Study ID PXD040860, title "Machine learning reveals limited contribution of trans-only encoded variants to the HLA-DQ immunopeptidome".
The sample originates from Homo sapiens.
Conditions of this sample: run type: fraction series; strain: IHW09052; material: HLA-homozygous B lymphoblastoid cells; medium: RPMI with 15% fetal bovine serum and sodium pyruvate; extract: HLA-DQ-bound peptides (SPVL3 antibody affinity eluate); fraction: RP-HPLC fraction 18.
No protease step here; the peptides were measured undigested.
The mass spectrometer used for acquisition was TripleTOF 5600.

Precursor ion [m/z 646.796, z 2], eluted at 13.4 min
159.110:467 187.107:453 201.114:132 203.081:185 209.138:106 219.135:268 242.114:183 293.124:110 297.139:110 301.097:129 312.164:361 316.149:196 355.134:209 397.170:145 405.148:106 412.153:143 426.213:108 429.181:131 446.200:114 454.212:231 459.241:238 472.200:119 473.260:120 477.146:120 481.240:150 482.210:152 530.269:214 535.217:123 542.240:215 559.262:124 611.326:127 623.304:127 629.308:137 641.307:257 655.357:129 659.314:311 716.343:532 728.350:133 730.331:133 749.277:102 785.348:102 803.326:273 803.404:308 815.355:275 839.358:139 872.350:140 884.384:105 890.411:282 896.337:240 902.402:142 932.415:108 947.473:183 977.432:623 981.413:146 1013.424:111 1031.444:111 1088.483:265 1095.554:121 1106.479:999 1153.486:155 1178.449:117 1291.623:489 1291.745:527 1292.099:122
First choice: SVESSSGEAFHVG, 0.99
Modifications: none
Elemental formula: C54H81N15O22
Theoretical neutral mass: 1291.5681 Da
Explained intensity: 41%
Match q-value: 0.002
Protein match: Alpha-2-HS-glycoprotein (AHSG, P12763)
Neutral mass: 1291.577 Da
Residues whose order the peaks leave open: S1-V2, H11-G13
Annotated peaks: 159.110: a2; 187.107: b2; 312.164: y3; 316.149: b3; 459.241: y4; 472.200: b5-H2O; 530.269: y5; 641.307: y6-H2O; 659.314: y6; 716.343: y7; 785.348: y8-H2O; 890.411: y9; 977.432: y10; 981.413: b10; 1088.483: y11-H2O; 1106.479: y11